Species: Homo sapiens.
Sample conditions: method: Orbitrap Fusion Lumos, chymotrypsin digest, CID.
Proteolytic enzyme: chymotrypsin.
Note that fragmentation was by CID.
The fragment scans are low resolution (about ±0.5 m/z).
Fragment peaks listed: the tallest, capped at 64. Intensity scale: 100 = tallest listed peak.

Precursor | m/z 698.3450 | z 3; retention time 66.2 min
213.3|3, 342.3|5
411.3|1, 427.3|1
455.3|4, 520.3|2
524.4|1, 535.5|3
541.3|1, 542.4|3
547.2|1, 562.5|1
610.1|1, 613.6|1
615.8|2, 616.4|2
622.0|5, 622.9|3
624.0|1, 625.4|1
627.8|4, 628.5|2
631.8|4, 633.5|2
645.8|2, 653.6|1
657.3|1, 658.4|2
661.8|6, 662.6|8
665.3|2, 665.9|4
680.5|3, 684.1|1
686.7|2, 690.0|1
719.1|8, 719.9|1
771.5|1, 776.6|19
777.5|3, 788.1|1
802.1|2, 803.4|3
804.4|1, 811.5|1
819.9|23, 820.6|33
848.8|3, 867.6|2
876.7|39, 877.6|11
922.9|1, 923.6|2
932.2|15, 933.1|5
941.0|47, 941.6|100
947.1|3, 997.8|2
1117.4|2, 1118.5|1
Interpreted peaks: 520.3 (y4+), 803.4 (y7+), 535.5 (y9++), 661.8 (y12++), 719.1 (y13++), 776.6 (y14++), 819.9 (y15++), 876.7 (y16++), 941.0 (y17++), 627.8 (y17+++), 213.3 (b2+), 342.3 (b3+), 455.3 (b4+), 542.4 (b5+), 932.2 (y8+ or y17-H2O++), 804.4 (y7+ 13C)
Rank 1: VIELSDNPGVHEPGEPEFK
Certainty: 99%
Calculated mass: 2092.0113 Da
Error: +0.9 ppm
Explained intensity: 44%
Bond coverage: 9 of 18
Precursor neutral mass: 2092.013 Da